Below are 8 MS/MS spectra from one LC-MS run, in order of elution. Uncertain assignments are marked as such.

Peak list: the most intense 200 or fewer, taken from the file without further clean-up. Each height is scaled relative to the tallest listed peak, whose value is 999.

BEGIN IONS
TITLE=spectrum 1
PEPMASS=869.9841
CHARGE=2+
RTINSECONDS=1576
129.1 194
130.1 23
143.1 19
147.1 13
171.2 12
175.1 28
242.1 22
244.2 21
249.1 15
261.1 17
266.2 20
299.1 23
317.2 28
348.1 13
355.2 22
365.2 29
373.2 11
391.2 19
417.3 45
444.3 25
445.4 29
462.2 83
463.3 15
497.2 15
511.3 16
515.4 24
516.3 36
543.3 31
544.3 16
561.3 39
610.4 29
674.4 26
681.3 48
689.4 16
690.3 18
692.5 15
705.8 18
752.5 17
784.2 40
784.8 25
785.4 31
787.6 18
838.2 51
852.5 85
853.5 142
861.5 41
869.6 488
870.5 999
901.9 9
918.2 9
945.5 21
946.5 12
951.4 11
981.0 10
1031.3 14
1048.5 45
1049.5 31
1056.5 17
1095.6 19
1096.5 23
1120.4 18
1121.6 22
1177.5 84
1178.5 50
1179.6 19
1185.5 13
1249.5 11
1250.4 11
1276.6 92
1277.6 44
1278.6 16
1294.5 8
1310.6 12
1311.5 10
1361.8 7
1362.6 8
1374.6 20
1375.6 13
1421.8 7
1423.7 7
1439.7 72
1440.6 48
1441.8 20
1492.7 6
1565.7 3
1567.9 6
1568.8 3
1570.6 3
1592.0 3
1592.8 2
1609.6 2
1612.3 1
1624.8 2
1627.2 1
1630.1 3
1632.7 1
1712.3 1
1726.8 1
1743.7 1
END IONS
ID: AVKYVECSALTQKGLK selected as M+1
ID confidence: 0.90
Protein match: Cell division control protein 42 homolog (CDC42, P60953); Residues: 151-166
Assignments:
| m/z | ion |
|---|---|
| 129.1 | y1-H2O |
| 1276.6 | y12 |
| 1177.5 | y11 |
| 462.2 | b4 |
| 1439.7 | y13 |
| 1178.5 | y11 13C |
| 1440.6 | y13 13C |
| 1048.5 | y10 |
| 1277.6 | y12 13C |
| 561.3 | b5 |
| 1049.5 | y10 13C |
| 543.3 | b5-H2O |
| 445.4 | y4 |
| 317.2 | y3 |
| 674.4 | y6 |
| 444.3 | b4-H2O |
| 299.1 | b3 |
| 242.1 | y2-H2O |
| 945.5 | y9 |
| 143.1 | a2 |
| 690.3 | b6 |
| 463.3 | b4 13C |
| 147.1 | y1 |
| 946.5 | y9 13C |
| 171.2 | b2 |
| 951.4 | b9 |
| 1567.9 | y14 |
| 1568.8 | y14 13C |

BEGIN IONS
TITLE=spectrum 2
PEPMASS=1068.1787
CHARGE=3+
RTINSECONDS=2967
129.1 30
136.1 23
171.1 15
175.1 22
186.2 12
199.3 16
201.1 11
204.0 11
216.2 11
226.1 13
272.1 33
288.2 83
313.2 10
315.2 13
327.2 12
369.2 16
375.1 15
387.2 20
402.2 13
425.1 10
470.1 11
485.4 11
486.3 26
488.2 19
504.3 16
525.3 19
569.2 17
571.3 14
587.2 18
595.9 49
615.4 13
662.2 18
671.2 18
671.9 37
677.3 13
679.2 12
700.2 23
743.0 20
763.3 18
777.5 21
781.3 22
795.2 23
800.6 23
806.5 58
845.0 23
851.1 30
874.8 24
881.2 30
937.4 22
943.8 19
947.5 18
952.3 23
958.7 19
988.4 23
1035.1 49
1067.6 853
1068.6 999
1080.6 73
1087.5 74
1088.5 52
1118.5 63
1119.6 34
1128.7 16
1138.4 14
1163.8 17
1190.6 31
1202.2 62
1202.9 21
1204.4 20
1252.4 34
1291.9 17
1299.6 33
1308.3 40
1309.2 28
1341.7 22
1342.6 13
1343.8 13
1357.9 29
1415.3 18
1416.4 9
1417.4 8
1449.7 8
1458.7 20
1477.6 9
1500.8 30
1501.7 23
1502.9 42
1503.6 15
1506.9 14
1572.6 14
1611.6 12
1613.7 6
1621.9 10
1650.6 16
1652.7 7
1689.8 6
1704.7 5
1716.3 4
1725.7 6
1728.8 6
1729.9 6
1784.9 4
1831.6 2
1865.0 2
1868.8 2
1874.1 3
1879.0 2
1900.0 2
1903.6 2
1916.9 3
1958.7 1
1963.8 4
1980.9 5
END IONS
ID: TPSSDVLVFDYTKHPSKPDPSGECNPDLR selected as M+1
ID confidence: 0.90
Protein match: Histone-binding protein RBBP4 (RBBP4, Q09028); Residues: 144-172
Assignments:
| m/z | ion |
|---|---|
| 288.2 | y2 |
| 1087.5 | y10 |
| 1202.2 | y21^2 |
| 806.5 | y15^2 |
| 1088.5 | y10 13C |
| 1308.3 | y23^2 |
| 1299.6 | y12 |
| 1357.9 | y24^2 |
| 874.8 | y16^2 |
| 952.3 | b17^2 |
| 136.1 | imm(Y) |
| 175.1 | y1 |
| 781.3 | b8-H2O |
| 1458.7 | y26^2 |
| 488.2 | b5 |
| 587.2 | b6 |
| 1415.3 | y25^2 |
| 569.2 | b6-H2O |
| 1128.7 | y20^2 |
| 199.3 | b2 |
| 171.1 | a2 |
| 1611.6 | y15 |
| 470.1 | b5-H2O |

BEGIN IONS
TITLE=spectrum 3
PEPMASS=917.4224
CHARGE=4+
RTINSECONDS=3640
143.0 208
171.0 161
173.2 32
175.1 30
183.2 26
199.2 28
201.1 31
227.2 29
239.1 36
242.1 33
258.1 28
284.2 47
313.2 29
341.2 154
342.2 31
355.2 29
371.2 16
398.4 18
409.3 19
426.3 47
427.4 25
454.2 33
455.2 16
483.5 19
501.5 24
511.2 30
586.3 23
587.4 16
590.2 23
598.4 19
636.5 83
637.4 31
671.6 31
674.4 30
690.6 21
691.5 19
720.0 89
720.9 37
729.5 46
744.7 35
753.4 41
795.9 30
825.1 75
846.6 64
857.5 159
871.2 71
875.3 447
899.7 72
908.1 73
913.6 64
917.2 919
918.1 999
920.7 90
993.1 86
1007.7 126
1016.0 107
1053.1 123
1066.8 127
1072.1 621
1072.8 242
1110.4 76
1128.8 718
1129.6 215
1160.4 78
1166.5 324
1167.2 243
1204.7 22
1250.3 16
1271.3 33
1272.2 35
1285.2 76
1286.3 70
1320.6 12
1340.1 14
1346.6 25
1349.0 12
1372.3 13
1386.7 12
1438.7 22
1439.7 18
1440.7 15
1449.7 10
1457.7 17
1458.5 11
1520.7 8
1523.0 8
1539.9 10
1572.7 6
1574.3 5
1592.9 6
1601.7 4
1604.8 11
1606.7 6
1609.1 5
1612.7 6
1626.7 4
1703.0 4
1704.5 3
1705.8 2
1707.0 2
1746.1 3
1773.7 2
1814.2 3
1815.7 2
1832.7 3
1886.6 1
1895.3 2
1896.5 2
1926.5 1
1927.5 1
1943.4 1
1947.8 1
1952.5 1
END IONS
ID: AVIGIGIEEEDRKHTWM[+15.9949]EDAD[-18.0106]SCVAHNALECAR
ID confidence: 0.20
Other possibilities: AVIGIGIEEEDRKHTWM[+15.9949]ED[-18.0106]ADSCVAHNALECAR (0.05); AVIGIGIEEEDRKHTWM[+15.9949]E[-18.0106]DADSCVAHNALECAR (0.05)
Same sequence; the site is what is uncertain.
Assignments, assuming the first:
| m/z | ion |
|---|---|
| 1128.8 | y20^2 or y30^3 |
| 1072.1 | y28^3 |
| 1166.5 | y31^3 |
| 143.0 | a2 |
| 171.0 | b2 |
| 341.2 | b4 |
| 1053.1 | y27^3 |
| 1160.4 | y31-H2O^3 |
| 825.1 | b15^2 |
| 908.1 | y17-H2O^2 |
| 913.6 | y8 |
| 284.2 | b3 |
| 426.3 | a5 |
| 753.4 | b8 |
| 1271.3 | y22^2 |
| 454.2 | b5 |
| 795.9 | y21^3 |
| 511.2 | b6 |
| 175.1 | y1 |
| 1457.7 | y25^2 |
| 1832.7 | y17 |

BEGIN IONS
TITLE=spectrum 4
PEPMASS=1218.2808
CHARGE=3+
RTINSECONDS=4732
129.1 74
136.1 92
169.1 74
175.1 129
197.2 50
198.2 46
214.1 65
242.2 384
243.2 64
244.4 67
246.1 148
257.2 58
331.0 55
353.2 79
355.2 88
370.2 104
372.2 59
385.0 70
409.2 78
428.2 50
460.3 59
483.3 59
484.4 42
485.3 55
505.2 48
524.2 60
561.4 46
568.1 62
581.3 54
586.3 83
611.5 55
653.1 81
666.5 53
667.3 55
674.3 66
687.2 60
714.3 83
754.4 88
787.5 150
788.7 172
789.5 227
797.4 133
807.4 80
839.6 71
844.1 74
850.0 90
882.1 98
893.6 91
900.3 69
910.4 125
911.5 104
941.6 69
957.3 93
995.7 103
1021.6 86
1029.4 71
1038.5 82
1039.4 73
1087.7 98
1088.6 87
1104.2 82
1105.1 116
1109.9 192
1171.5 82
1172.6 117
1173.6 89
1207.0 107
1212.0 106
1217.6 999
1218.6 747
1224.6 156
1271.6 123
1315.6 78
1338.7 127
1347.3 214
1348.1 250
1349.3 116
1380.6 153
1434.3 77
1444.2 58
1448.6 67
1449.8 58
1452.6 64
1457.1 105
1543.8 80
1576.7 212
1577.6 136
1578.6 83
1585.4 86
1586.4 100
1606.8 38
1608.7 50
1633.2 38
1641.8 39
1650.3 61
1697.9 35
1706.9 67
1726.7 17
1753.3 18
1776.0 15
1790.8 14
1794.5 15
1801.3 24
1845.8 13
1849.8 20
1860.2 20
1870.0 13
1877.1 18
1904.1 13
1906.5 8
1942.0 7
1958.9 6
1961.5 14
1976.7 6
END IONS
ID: IQLQQQQQQSCQHLGLLTPVGVGEQLSEGDYAR selected as M+1
ID confidence: 0.90
Protein match: Ankyrin repeat domain-containing protein 17 (ANKRD17, O75179); Residues: 896-928
Assignments:
| m/z | ion |
|---|---|
| 242.2 | b2 |
| 1576.7 | y15 |
| 1224.6 | y11 |
| 1380.6 | y13 |
| 246.1 | y2 |
| 1577.6 | y15 13C |
| 797.4 | y7 |
| 175.1 | y1 |
| 910.4 | y8 |
| 1212.0 | precursor-H2O^3 |
| 1457.1 | y27^2 |
| 136.1 | imm(Y) |
| 355.2 | b3 |
| 1585.4 | y29^2 |
| 1038.5 | y9 or b18^2 |
| 409.2 | y3 |
| 839.6 | y16^2 |
| 214.1 | a2 |
| 524.2 | y4 |
| 483.3 | b4 |
| 581.3 | y5 |
| 1790.8 | y17 |
| 1904.1 | y18 |

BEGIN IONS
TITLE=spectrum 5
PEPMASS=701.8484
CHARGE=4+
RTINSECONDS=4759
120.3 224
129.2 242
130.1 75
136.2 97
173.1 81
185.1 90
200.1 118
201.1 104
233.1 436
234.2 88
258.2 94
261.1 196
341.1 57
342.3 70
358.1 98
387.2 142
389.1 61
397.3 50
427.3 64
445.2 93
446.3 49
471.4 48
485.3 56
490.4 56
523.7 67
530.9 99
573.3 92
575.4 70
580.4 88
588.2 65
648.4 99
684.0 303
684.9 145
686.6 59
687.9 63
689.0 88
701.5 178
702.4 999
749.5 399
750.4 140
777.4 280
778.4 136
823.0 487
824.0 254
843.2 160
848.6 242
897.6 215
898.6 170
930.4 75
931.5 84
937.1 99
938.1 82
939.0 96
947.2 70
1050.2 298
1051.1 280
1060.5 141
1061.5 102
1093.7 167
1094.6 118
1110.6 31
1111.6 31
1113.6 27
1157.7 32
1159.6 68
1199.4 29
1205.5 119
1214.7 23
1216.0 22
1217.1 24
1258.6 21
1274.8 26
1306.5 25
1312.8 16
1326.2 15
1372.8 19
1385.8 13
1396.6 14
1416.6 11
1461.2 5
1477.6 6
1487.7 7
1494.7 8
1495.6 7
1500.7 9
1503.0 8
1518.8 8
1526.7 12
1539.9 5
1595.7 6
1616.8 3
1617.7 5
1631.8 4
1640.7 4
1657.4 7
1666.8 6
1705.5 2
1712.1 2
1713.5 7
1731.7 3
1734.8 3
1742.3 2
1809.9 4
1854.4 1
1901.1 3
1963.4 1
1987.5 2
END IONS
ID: IFNDKSPEEVFMAIRNPLEWHCK selected as M+1
ID confidence: 0.90
Protein match: Neurofibromin (NF1, P21359); Residues: 2350-2372
Assignments:
| m/z | ion |
|---|---|
| 823.0 | y13^2 |
| 233.1 | a2 |
| 749.5 | y12^2 |
| 684.0 | y11^2 |
| 1050.2 | y17^2 |
| 129.2 | y1-H2O |
| 848.6 | y21^3 |
| 120.3 | imm(F) |
| 897.6 | y22^3 |
| 261.1 | b2 |
| 1093.7 | y18^2 |
| 387.2 | y3 |
| 1060.5 | b9 |
| 1061.5 | b9 13C |
| 530.9 | b9^2 |
| 937.1 | y15^2 |
| 648.4 | y10^2 |
| 358.1 | b3-NH3 |
| 573.3 | y4 |
| 580.4 | b10^2 |
| 931.5 | b8 |
| 1159.6 | b10 |
| 490.4 | b4 |
| 1157.7 | y19^2 |
| 1306.5 | b11 |

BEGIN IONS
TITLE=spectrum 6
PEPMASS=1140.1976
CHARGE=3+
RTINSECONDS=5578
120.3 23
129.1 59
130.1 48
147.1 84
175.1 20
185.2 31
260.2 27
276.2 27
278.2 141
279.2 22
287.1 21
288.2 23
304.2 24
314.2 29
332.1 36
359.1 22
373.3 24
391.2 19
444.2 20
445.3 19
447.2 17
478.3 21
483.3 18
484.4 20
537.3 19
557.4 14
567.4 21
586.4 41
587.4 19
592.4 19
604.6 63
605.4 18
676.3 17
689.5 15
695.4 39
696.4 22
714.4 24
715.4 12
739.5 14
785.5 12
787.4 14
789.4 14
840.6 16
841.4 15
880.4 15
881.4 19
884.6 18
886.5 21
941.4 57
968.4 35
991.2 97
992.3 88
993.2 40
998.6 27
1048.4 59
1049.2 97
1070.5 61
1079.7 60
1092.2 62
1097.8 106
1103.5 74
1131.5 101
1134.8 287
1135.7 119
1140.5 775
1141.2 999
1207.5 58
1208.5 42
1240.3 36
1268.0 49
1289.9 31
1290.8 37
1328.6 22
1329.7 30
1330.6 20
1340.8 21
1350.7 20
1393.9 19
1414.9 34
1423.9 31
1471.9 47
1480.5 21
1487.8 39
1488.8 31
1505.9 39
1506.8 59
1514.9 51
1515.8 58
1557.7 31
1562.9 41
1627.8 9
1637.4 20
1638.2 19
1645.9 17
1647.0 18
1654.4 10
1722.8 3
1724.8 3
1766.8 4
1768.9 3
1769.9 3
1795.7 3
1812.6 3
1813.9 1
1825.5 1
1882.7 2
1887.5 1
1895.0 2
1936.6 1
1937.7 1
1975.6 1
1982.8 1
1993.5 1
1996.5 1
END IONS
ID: FRCPEALFQPSFLGM[+15.9949]E[-18.0106]SCGIHETTFNSIMK
ID confidence: 0.20
Other possibilities: FRCPEALFQPSFLGM[+15.9949]ES[-18.0106]CGIHETTFNSIMK (0.15)
Same sequence; the site is what is uncertain.
Assignments, assuming the first:
| m/z | ion |
|---|---|
| 278.2 | y2 |
| 1097.8 | b20-H2O^2 |
| 147.1 | y1 |
| 604.6 | y10^2 |
| 1070.5 | y9 |
| 129.1 | y1-H2O |
| 1506.8 | y27^2 |
| 1207.5 | y10 |
| 941.4 | y8 |
| 1514.9 | b27^2 |
| 1208.5 | y10 13C |
| 586.4 | b10-H2O^2 |
| 1289.9 | b23^2 |
| 276.2 | a2 |
| 260.2 | y2-H2O |
| 998.6 | y18^2 |
| 373.3 | y3-H2O |
| 304.2 | b2 |
| 1340.8 | b24^2 |
| 287.1 | b2-NH3 |
| 478.3 | y4 |
| 1393.9 | y25^2 |
| 592.4 | y5 |
| 391.2 | y3 |
| 676.3 | a6 |
| 689.5 | y12^2 |
| 739.5 | y6 |
| 789.4 | a7 |
| 1882.7 | y17 |

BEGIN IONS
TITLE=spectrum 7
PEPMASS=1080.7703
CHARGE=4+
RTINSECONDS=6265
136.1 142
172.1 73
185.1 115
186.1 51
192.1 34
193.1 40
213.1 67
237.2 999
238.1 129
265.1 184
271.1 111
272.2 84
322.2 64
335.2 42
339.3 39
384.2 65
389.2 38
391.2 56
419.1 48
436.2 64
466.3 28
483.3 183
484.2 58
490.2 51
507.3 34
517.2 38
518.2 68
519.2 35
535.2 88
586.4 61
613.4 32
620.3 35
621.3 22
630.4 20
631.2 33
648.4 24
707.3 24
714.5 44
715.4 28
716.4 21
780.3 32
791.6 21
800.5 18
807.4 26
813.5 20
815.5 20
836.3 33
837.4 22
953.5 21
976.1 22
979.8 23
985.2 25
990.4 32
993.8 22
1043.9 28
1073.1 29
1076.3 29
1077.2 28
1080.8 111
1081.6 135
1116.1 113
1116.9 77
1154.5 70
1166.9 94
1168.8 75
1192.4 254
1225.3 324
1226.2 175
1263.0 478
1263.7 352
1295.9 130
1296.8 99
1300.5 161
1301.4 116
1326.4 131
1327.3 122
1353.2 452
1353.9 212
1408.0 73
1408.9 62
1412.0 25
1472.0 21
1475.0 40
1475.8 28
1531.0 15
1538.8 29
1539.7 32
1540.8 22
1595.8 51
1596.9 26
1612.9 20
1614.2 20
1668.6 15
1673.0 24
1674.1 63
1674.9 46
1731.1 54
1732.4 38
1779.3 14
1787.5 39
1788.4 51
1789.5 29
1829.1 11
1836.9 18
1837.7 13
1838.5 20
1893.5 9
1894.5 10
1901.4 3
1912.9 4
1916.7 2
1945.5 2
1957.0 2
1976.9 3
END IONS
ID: TYGNVLVLD[-18.0106]GVIQCTERDEFSYQEM[+15.9949]IANLPLCSHPNPR
ID confidence: 0.10
Other possibilities: TYGNVLVLDGVIQCTERD[-18.0106]EFSYQEM[+15.9949]IANLPLCSHPNPR (0.05); TYGNVLVLDGVIQCTE[-18.0106]RDEFSYQEM[+15.9949]IANLPLCSHPNPR (0.05); TYGNVLVLDGVIQCT[-18.0106]ERDEFSYQEM[+15.9949]IANLPLCSHPNPR (0.05)
Same sequence; the site is what is uncertain.
Assignments, assuming the first:
| m/z | ion |
|---|---|
| 237.2 | a2 |
| 1263.0 | y33^3 |
| 1225.3 | y32^3 |
| 265.1 | b2 |
| 483.3 | y4 |
| 1300.5 | y12-H2O |
| 136.1 | imm(Y) |
| 1295.9 | y34^3 |
| 1301.4 | y12-H2O 13C |
| 535.2 | b5 |
| 518.2 | b5-NH3 |
| 322.2 | b3 |
| 436.2 | b4 |
| 484.2 | y4 13C |
| 419.1 | b4-NH3 |
| 1787.5 | y31^2 |
| 517.2 | b5-H2O |
| 620.3 | y5 |
| 631.2 | b6-NH3 |
| 466.3 | y4-NH3 |
| 648.4 | b6 |
| 707.3 | y6 |
| 630.4 | b6-H2O |

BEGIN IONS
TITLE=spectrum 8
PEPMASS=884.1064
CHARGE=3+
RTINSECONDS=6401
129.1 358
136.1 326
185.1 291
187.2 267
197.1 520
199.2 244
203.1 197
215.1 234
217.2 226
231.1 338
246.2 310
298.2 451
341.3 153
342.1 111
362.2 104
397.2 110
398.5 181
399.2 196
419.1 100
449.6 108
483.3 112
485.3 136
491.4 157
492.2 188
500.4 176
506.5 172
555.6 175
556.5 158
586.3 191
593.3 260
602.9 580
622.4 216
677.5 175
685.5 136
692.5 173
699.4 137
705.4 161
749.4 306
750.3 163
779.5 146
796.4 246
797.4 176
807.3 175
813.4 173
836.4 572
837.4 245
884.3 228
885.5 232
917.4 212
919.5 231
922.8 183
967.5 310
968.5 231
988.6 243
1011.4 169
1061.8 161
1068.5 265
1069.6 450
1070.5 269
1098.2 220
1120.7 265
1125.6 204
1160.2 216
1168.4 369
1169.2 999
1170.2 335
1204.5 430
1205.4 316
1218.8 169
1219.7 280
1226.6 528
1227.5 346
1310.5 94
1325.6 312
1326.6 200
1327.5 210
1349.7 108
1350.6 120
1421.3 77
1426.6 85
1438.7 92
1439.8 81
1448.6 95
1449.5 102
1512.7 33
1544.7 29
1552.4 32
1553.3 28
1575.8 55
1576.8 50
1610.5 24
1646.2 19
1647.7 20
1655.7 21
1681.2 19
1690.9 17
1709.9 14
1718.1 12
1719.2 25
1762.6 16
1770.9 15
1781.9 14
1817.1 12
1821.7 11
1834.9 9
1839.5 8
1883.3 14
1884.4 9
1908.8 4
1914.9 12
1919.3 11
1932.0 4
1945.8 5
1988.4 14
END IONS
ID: LPTPTYGDLN[+0.9840]HLVSATMSGVTTCLR selected as M+2
ID confidence: 0.90
Assignments:
| m/z | ion |
|---|---|
| 1169.2 | y22^2 |
| 836.4 | y8 |
| 1226.6 | y12 |
| 1227.5 | y12 13C |
| 136.1 | imm(Y) |
| 1325.6 | y13 |
| 967.5 | y9 |
| 749.4 | y7 |
| 1219.7 | y23^2 |
| 1120.7 | y21^2 or b22-H2O^2 |
| 1068.5 | y10 |
| 593.3 | y5 |
| 837.4 | y8 13C |
| 988.6 | y19^2 |
| 968.5 | y9 13C |
| 1160.2 | y22-H2O^2 |
| 1326.6 | y13 13C |
| 492.2 | y4 |
| 692.5 | y6 |
| 813.4 | y23^3 |
| 750.3 | y7 13C |
| 779.5 | y15-H2O^2 |
| 1438.7 | y14 |
| 1439.8 | y14 13C |
| 1575.8 | y15 |
| 1576.8 | y15 13C |
| 1690.9 | y16 |

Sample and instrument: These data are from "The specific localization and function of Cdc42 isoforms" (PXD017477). The biological source of the sample is Homo sapiens. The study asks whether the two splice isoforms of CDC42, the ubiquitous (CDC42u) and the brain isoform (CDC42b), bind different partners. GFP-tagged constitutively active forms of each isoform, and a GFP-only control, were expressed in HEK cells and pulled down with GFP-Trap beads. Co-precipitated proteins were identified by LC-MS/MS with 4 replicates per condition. Experimental condition: strain: HEK; material: cell lysate; extract: GFP-Trap immunoprecipitation, on-bead trypsin/LysC digest; time: 2 days after transfection. Protease: trypsin. MS instrument: Orbitrap Fusion | fragmentation: HCD. Expect fragment mass errors of up to 0.5 m/z.